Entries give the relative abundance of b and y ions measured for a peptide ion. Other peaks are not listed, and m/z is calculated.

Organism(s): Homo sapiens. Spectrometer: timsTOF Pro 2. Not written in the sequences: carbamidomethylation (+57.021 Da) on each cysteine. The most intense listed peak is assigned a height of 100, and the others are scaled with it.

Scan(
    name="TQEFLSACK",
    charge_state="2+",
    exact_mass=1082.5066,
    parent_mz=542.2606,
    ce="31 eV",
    mzs=np.array([307.143, 378.181, 465.213, 506.225, 578.297, 725.365, 854.408]),
    intensities=np.array([39, 47, 100, 65, 47, 35, 48]),
    ion=["y2", "y3", "y4", "b4", "y5", "y6", "y7"]
)

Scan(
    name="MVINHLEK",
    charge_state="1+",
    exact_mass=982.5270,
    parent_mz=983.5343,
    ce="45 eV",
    mzs=np.array([458.243, 595.302, 708.386, 753.425, 852.494]),
    intensities=np.array([37, 83, 42, 30, 100]),
    ion=["b4", "b5", "b6", "y6", "y7"]
)

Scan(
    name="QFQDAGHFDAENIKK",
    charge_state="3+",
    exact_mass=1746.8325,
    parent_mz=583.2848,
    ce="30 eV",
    mzs=np.array([275.208, 276.134, 579.799, 615.317, 631.377, 702.414, 736.860, 810.394, 817.441, 964.510]),
    intensities=np.array([47, 70, 60, 100, 32, 58, 56, 51, 28, 41]),
    ion=["y2", "b2", "y10(2+)", "y11(2+)", "y5", "y6", "y13(2+)", "y14(2+)", "y7", "y8"]
)

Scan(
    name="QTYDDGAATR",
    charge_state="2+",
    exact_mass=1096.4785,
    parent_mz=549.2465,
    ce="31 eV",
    mzs=np.array([347.204, 475.262, 508.204, 590.289, 705.316, 868.380, 923.374, 969.427]),
    intensities=np.array([83, 65, 100, 83, 76, 80, 6, 66]),
    ion=["y3", "y5", "b4", "y6", "y7", "y8", "b9", "y9"]
)

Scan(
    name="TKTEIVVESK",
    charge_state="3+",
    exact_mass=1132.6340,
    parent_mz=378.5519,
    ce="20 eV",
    mzs=np.array([234.145, 337.708, 363.187, 460.240, 462.256, 494.271, 561.324, 573.324, 672.393, 674.408]),
    intensities=np.array([12, 17, 9, 100, 15, 15, 14, 14, 8, 5]),
    ion=["y2", "y6(2+)", "y3", "b4", "y4", "b9(2+)", "y5", "b5", "b6", "y6"]
)

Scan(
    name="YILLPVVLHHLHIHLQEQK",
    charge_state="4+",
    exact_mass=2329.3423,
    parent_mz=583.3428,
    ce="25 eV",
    mzs=np.array([277.155, 390.239, 503.323, 645.357, 710.384, 782.416, 816.460, 914.521, 1032.558, 1145.643]),
    intensities=np.array([100, 85, 79, 56, 67, 47, 44, 64, 53, 39]),
    ion=["b2", "b3", "b4", "y5", "y11(2+)", "y6", "y13(2+)", "y15(2+)", "y8", "y9"]
)